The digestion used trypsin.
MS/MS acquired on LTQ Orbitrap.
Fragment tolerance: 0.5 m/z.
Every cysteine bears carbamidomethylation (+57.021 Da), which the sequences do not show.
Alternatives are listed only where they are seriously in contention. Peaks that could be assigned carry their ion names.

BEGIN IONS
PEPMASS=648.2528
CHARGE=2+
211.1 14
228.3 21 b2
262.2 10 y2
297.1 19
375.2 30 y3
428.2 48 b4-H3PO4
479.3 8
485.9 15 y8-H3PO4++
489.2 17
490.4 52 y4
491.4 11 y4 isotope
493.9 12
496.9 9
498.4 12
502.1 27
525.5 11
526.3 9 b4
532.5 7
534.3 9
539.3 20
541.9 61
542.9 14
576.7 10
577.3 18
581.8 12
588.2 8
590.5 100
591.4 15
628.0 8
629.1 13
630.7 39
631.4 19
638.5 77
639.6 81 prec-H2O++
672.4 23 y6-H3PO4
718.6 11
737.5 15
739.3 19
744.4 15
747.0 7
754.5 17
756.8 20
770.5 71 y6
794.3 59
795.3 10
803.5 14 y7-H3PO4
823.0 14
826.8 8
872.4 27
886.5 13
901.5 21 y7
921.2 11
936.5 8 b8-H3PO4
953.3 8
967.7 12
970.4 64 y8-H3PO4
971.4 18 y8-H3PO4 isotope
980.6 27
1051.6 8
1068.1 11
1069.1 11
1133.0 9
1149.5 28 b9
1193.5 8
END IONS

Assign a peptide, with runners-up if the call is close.
- LNS(+79.97)MS(+79.97)LDLDK: 99%

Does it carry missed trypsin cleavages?
It has none.

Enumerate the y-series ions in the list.
y2, y3, y4, y6 and y7.

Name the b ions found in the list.
b2, b4 and b9.

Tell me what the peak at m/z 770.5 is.
That peak, m/z 770.5, is y6: the last 6 residues (SLDLDK), charge 1+.